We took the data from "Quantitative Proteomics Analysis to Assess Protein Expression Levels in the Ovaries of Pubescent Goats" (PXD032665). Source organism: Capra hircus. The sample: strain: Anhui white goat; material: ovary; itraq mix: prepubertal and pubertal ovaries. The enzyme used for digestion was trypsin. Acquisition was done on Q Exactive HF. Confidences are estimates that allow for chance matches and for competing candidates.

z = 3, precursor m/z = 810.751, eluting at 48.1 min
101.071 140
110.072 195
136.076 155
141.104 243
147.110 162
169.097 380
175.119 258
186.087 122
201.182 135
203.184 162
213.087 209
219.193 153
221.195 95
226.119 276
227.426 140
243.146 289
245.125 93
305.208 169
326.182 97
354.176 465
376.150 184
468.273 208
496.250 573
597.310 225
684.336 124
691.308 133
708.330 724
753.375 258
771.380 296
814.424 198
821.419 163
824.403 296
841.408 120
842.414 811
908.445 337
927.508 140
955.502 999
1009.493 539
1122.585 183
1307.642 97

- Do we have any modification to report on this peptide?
  Modified: yes (an iTRAQ 8-plex tag on the N-terminus).

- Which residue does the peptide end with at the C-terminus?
  R (arginine).

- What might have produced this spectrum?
  [iTRAQ8plex]-YESSALPAGQLTSLPDYASR
P(correct): 0.99

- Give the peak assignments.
  101.071 [immonium Q]; 136.076 [immonium Y]; 141.104 [internal-PA-CO]; 169.097 [internal-PA]; 175.119 [y1]; 186.087 [internal-GQ]; 213.087 [internal-PD]; 226.119 [internal-PAG]; 245.125 [y2-NH3]; 354.176 [internal-PAGQ]; 376.150 [internal-PDY]; 468.273 [b1]; 496.250 [y4]; 597.310 [b2]; 691.308 [y6-NH3]; 708.330 [y6]; 753.375 [b4-H2O]; 771.380 [b4]; 814.424 [a5]; 821.419 [y7]; 824.403 [b5-H2O]; 842.414 [b5]; 908.445 [y8]; 927.508 [a6]; 955.502 [b6]; 1009.493 [y9]; 1122.585 [y10]; 1307.642 [y12]